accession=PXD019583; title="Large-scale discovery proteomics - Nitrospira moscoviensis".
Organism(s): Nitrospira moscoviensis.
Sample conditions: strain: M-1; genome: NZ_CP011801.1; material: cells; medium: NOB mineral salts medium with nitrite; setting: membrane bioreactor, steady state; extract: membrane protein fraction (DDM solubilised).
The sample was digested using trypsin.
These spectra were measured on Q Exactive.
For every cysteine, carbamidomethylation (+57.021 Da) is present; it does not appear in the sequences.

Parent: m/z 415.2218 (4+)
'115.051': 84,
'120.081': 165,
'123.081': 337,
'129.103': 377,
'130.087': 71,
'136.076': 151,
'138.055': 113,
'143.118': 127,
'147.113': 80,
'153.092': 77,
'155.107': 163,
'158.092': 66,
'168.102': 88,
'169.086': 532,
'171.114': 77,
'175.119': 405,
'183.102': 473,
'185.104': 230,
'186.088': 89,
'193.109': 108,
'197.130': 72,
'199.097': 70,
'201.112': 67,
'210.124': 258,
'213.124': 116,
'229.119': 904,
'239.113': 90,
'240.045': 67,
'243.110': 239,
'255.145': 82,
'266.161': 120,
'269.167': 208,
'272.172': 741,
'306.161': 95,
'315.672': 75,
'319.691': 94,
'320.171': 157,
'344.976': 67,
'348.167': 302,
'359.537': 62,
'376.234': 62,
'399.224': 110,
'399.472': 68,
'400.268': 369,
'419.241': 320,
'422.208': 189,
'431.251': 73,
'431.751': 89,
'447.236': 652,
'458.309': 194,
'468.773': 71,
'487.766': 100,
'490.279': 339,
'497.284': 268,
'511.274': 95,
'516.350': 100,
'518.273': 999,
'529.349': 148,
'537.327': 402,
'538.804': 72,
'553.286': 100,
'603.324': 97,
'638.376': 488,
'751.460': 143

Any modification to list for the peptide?
Yes, this peptide has formylation on the N-terminus and oxidation on M5.

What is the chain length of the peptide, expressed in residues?
14 residues long.

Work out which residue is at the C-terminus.
That is arginine (R).

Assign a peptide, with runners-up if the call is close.
(fo)-RYVAM(ox)GGQITHKPR (fairly high)

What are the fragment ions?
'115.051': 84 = internal-GG,
'120.081': 165 = ?,
'123.081': 337 = ?,
'129.103': 377 = ?,
'130.087': 71 = ?,
'136.076': 151 = immonium Y,
'138.055': 113 = ?,
'143.118': 127 = internal-VA-CO,
'147.113': 80 = ?,
'153.092': 77 = ?,
'155.107': 163 = ?,
'158.092': 66 = y1-NH3+,
'168.102': 88 = ?,
'169.086': 532 = ?,
'171.114': 77 = internal-VA,
'175.119': 405 = y1+,
'183.102': 473 = ?,
'185.104': 230 = b1+,
'186.088': 89 = internal-GQ,
'193.109': 108 = ?,
'197.130': 72 = ?,
'199.097': 70 = ?,
'201.112': 67 = ?,
'210.124': 258 = ?,
'213.124': 116 = ?,
'229.119': 904 = ?,
'239.113': 90 = internal-TH,
'240.045': 67 = ?,
'243.110': 239 = internal-GGQ,
'255.145': 82 = y2-NH3+,
'266.161': 120 = internal-HK,
'269.167': 208 = y4++,
'272.172': 741 = y2+,
'306.161': 95 = ?,
'315.672': 75 = ?,
'319.691': 94 = y5++,
'320.171': 157 = a2+,
'344.976': 67 = ?,
'348.167': 302 = b2+,
'359.537': 62 = ?,
'376.234': 62 = y6++,
'399.224': 110 = precursor-CH4SO++++,
'399.472': 68 = precursor-CH4SO++++ isotope,
'400.268': 369 = y3+,
'419.241': 320 = a3+,
'422.208': 189 = ?,
'431.251': 73 = ?,
'431.751': 89 = y7-NH3++,
'447.236': 652 = b3+,
'458.309': 194 = ?,
'468.773': 71 = y8++,
'487.766': 100 = ?,
'490.279': 339 = a4+,
'497.284': 268 = y9++,
'511.274': 95 = ?,
'516.350': 100 = ?,
'518.273': 999 = b4+,
'529.349': 148 = ?,
'537.327': 402 = y4+,
'538.804': 72 = ?,
'553.286': 100 = ?,
'603.324': 97 = ?,
'638.376': 488 = y5+,
'751.460': 143 = y6+